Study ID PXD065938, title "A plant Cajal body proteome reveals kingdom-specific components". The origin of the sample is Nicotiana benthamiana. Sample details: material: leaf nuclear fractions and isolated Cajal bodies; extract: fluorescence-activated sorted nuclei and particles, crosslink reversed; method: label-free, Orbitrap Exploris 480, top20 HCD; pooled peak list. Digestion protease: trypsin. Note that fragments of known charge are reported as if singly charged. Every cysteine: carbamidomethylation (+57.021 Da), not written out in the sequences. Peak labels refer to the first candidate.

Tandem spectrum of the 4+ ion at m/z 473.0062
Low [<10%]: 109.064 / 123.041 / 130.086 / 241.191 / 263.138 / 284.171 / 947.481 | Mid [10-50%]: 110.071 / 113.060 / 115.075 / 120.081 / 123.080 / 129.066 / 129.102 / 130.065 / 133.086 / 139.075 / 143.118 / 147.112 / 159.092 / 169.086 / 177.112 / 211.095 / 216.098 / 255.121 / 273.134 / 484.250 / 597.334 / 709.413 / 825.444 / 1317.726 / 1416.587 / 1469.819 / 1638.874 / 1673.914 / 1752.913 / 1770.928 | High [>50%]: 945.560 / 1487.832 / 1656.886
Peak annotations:
y14 1487.832
y15-NH3 1656.886
Imm-W 159.092
y12 1317.726
y16-NH3 1770.928
b2 216.098
y1-H2O 129.102
y4 484.250
y5 597.334
y14-H2O 1469.819
Imm-H 110.071
y1 147.112
y15 1673.914
y7 825.444
y1-NH3 130.086
y2 284.171
What it could be: {"TNWGIGHGLKDILEAHK": "99%"}
Elemental formula: C85H133N25O24; Monoisotopic mass: 1887.9955 Da; Precursor mass error: +0.1 ppm; Bond coverage: 8 of 16; Protein match: Photosystem I P700 chlorophyll a apoprotein A1 (psaA, Q3C1H8); Neutral mass: 1887.996 Da; Order taken from the database: T1-N2, G4-I5, G6-K10, D11-I12, E14-A15